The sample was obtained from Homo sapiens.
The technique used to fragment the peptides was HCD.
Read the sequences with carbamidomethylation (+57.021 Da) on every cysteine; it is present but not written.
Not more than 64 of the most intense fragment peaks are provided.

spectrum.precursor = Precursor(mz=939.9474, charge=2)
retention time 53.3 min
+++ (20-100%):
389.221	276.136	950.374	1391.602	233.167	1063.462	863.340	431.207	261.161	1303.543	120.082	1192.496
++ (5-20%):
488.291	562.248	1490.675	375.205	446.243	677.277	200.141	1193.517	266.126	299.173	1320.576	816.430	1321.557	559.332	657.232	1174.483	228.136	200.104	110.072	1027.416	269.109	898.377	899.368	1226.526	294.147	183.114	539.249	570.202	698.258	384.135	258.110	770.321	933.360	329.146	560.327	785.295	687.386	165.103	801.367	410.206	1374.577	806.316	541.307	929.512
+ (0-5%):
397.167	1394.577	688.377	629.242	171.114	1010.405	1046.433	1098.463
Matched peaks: 294.147 [y2 +QF], 431.207 [y3 +H], 562.248 [y4 +M], 677.277 [y5 +D], 806.316 [y6 +E], 863.340 [y7 +G], 950.374 [y8 +S], 1063.462 [y9 +L], 1192.496 [y10 +E], 1320.576 [y11 +Q], 1391.602 [y12 +A], 1490.675 [y13 +V], 261.161 [b2 +IF], 389.221 [b3 +Q], 488.291 [b4 +V], 559.332 [b5 +A], 687.386 [b6 +Q], 816.430 [b7 +E], 929.512 [b8 +L], 276.136 [y2-H2O], 1046.433 [y9-NH3], 1174.483 [y10-H2O], 1303.543 [y11-NH3], 1374.577 [y12-NH3], 233.167 [a2], 171.114 [int VA], 200.104 [int AQ], 200.141 [int QV-CO], 228.136 [int QV], 258.110 [int QE], 266.126 [int HQ], 269.109 [int MH], 299.173 [int QVA], 329.146 [int AQE], 375.205 [int FQV], 384.135 [int DMH], 397.167 [int MHQ], 446.243 [int FQVA], 110.072 [immonium H], 120.082 [immonium F]
ID: IFQVAQELSGEDMHQF - very strong, 99%
Mods: none
Formula: C83H123N21O27S
Backbone bonds with an ion: 13 of 15
Species: Homo sapiens
Neutral mass: 1877.880 Da
Stretches of unproven order: I1-F2, Q15-F16